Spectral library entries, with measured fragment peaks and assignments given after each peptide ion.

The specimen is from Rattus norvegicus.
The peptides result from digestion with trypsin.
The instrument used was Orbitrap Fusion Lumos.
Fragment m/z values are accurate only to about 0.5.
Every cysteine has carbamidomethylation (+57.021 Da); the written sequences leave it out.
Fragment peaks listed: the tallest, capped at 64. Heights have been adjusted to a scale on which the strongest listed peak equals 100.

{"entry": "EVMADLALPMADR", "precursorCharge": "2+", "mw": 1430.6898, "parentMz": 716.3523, "peak_list": [[528.3,12,"b5-H2O"],[580.6,13],[581.6,7],[589.4,100,"y5"],[590.3,30,"y5 13C"],[591.4,7],[602.5,8],[613.6,6],[614.8,8],[633.5,5],[641.4,17,"b6-H2O"],[642.4,5,"b6-H2O 13C"],[659.4,17,"b6"],[660.4,7,"b6 13C"],[679.5,5],[680.6,6],[681.4,6],[684.2,4],[685.3,4],[690.8,5],[695.6,5],[698.5,14],[699.4,14],[700.2,6],[701.1,5],[702.4,44,"y6"],[703.5,18,"y6 13C"],[704.4,7],[705.4,5],[706.3,6],[707.2,6],[708.1,10],[730.4,21,"b7"],[731.4,10,"b7 13C"],[770.1,5],[773.5,29,"y7"],[774.5,14,"y7 13C"],[775.6,5],[811.6,18],[815.6,8],[820.2,6],[825.5,12,"b8-H2O"],[826.6,7,"b8-H2O 13C"],[837.5,7],[843.5,57,"b8"],[844.5,32,"b8 13C"],[845.5,10],[864.4,4],[870.2,17],[871.2,6],[872.2,8],[874.5,5],[875.4,5],[886.4,10,"y8"],[887.4,5,"y8 13C"],[919.6,6],[921.9,7],[922.7,8],[940.3,5],[960.5,5],[976.2,5],[1001.6,12,"y9"],[1002.7,7,"y9 13C"],[1072.6,6,"y10"]]}
Confidence in the match: almost certain